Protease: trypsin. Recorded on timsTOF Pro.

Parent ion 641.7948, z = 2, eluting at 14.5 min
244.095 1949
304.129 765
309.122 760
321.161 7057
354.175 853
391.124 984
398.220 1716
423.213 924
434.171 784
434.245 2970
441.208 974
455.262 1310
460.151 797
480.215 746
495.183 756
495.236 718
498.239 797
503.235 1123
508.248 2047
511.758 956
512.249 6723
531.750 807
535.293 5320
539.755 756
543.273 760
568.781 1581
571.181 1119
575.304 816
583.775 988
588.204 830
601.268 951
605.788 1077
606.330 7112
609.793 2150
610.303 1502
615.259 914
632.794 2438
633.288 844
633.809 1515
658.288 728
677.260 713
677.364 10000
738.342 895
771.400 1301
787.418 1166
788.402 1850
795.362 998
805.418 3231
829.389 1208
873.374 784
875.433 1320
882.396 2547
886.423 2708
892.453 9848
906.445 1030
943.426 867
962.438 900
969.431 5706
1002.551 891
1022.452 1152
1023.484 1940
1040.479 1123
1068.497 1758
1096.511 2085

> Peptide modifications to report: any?
Yes, namely oxidation on M4 and propionamide on C11.

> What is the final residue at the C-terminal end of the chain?
That is lysine (K).

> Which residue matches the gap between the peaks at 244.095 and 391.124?
A gap of 147.029 fits methionine (M) with oxidation, residue mass 147.035.

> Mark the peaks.
244.095: b3 | 304.129: y2-NH3 | 321.161: y2 | 391.124: b4 | 434.171: internal-M(+15.99)SQA | 434.245: y3 | 460.151: b5-H2O | 535.293: y4 | 539.755: y10-H2O(2+) | 588.204: b6-H2O | 606.330: y5 | 609.793: prec-CH4SO(2+) | 632.794: prec-H2O(2+) | 633.288: prec-NH3(2+) | 677.260: b7 | 677.364: y6 | 787.418: y7-H2O | 788.402: y7-NH3 | 805.418: y7 | 875.433: y8-NH3 | 892.453: y8 | 962.438: b10 | 1022.452: y9-NH3 | 1096.511: y10

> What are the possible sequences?
GEGM(+15.99)SQAATIC(+71.04)K 99%

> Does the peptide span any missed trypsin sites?
No.

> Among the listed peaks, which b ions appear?
b3, b4, b7 and b10.